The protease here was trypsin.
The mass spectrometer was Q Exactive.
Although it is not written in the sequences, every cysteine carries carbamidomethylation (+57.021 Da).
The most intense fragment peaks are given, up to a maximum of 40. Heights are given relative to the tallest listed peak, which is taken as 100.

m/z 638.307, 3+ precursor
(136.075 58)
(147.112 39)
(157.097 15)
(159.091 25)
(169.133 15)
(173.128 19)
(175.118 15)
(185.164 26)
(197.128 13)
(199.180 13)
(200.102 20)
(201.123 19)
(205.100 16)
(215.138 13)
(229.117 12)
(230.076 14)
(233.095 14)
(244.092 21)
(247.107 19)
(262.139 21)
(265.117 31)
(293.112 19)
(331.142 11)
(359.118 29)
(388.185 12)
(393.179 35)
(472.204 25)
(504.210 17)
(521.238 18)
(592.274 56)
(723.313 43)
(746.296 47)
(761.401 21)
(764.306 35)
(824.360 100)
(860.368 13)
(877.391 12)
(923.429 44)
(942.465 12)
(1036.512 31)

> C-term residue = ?
K (lysine).

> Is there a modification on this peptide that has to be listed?
Negative.

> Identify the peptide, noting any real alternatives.
EYIDNEILVTMAQMDK (confidence 0.99)

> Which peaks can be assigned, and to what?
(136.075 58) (immonium Y)
(147.112 39) (y1)
(157.097 15) (none)
(159.091 25) (none)
(169.133 15) (none)
(173.128 19) (int VT-CO)
(175.118 15) (none)
(185.164 26) (none)
(197.128 13) (none)
(199.180 13) (none)
(200.102 20) (int AQ)
(201.123 19) (int VT)
(205.100 16) (int TM-CO)
(215.138 13) (none)
(229.117 12) (int ID)
(230.076 14) (int DN)
(233.095 14) (int TM)
(244.092 21) (int NE)
(247.107 19) (none)
(262.139 21) (y2)
(265.117 31) (a2)
(293.112 19) (b2)
(331.142 11) (int MAQ)
(359.118 29) (int DNE)
(388.185 12) (b3-H2O)
(393.179 35) (y3)
(472.204 25) (int IDNE)
(504.210 17) (y4-NH3)
(521.238 18) (y4)
(592.274 56) (y5)
(723.313 43) (y6)
(746.296 47) (b6-H2O)
(761.401 21) (none)
(764.306 35) (b6)
(824.360 100) (y7)
(860.368 13) (b7-NH3)
(877.391 12) (b7)
(923.429 44) (y8)
(942.465 12) (none)
(1036.512 31) (y9)

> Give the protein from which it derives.
protein-serine/threonine phosphatase (SSH3, A0A671WYH6), residues 283 to 298.

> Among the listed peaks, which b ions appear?
b2, b6 and b7.

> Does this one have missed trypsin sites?
It has none.

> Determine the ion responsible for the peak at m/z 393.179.
The peak at m/z 393.179 comes from y3, that is, the last 3 residues (MDK), charge 1+.